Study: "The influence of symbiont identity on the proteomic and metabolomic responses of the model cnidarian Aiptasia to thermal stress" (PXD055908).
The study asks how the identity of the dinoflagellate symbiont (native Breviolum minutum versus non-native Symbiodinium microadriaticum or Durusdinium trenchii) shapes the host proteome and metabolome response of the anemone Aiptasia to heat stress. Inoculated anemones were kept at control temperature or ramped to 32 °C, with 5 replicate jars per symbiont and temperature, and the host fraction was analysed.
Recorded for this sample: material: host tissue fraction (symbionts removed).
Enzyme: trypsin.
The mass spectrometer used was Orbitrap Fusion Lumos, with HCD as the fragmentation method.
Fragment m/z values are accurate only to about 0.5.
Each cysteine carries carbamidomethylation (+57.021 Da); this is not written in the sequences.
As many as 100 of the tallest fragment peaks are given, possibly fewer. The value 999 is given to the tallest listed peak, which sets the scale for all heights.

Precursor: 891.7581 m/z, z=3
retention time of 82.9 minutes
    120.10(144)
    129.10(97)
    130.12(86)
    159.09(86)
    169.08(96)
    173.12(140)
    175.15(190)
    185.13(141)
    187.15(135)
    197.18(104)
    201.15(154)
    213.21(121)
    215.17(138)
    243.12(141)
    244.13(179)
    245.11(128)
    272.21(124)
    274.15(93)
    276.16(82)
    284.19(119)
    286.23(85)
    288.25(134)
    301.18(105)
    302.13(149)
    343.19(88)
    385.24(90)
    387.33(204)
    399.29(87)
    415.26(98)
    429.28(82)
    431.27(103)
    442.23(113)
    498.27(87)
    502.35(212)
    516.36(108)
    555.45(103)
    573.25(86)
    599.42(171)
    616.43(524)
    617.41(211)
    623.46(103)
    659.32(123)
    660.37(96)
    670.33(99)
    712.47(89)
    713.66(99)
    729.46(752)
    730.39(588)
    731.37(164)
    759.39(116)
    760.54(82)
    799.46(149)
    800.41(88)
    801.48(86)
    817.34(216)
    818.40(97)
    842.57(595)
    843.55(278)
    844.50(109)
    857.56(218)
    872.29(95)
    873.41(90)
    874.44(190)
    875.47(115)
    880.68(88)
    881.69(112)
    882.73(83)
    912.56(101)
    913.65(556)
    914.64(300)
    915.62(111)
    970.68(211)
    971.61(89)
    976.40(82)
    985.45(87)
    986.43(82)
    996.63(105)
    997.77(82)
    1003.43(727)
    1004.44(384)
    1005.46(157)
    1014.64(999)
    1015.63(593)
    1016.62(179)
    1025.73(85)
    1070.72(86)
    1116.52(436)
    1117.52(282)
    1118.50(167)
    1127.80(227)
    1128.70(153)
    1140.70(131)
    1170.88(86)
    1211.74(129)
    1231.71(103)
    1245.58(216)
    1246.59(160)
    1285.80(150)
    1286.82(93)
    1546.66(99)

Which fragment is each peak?
- 175.15: y1
- 288.25: y2
- 387.33: y3
- 502.35: y4
- 616.43: y5
- 729.46: y6
- 842.57: y7
- 913.65: y8
- 1014.64: y9
- 1127.80: y10
- 301.18: b2
- 659.32: b5
- 817.34: b7
- 874.44: b8
- 1003.43: b9
- 1116.52: b10
- 1245.58: b11
- 623.46: b11^2
- 1546.66: b14
- 712.47: y6-NH3
- 996.63: y9-H2O
- 985.45: b9-H2O
- 617.41: y5 13C
- 818.40: b7 13C
- 843.55: y7 13C
- 875.47: b8 13C
- 914.64: y8 13C
- 997.77: y9-H2O 13C
- 1004.44: b9 13C
- 1015.63: y9 13C
- 1117.52: b10 13C
- 1128.70: y10 13C
- 1246.59: b11 13C

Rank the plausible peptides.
{"HYDQDASGEIEGDEITALLNDVLR": "99%"}

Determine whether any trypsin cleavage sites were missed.
No, none.